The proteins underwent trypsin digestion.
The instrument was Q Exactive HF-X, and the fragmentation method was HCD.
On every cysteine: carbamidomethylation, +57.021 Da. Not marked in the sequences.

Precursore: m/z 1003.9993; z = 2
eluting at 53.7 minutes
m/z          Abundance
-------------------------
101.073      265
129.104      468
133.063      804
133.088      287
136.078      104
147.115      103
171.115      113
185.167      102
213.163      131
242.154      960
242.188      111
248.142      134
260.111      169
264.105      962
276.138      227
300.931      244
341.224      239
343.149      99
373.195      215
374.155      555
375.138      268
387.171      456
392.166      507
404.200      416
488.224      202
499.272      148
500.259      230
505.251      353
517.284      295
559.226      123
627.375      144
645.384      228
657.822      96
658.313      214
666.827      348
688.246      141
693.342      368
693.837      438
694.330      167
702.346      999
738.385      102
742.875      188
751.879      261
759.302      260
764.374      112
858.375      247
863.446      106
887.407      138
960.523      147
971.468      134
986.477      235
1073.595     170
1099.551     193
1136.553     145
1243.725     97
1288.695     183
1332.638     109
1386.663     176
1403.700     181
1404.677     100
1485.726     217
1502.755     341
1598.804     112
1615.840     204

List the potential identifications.
#1 QFQLKPMNSEEAVLQMN [0.99]

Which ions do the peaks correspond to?
133.06 (y1) | 264.11 (y2) | 392.17 (y3) | 505.25 (y4) | 276.14 (b2) | 404.20 (b3) | 517.28 (b4) | 645.38 (b5) | 1332.64 (b11) | 666.83 (b11^2) | 702.35 (b12^2) | 1502.76 (b13) | 751.88 (b13^2) | 1615.84 (b14) | 374.16 (y3-H2O) | 375.14 (y3-NH3) | 488.22 (y4-NH3) | 387.17 (b3-NH3) | 499.27 (b4-H2O) | 500.26 (b4-NH3) | 627.38 (b5-H2O) | 657.82 (b11-H2O^2) | 658.31 (b11-NH3^2) | 1386.66 (b12-NH3) | 693.34 (b12-H2O^2) | 693.84 (b12-NH3^2) | 1485.73 (b13-NH3) | 742.88 (b13-H2O^2) | 1598.80 (b14-NH3) | 863.45 (b15-H2O^2) | 101.07 (a1) | 248.14 (a2) | 171.12 (internal AV) | 185.17 (internal VL-CO) | 213.16 (internal VL) | 242.15 (internal QL) | 242.19 (internal LK) | 260.11 (internal QM) | 341.22 (internal VLQ) | 343.15 (internal PMN) | 373.20 (internal LQM) | 559.23 (internal PMNSE)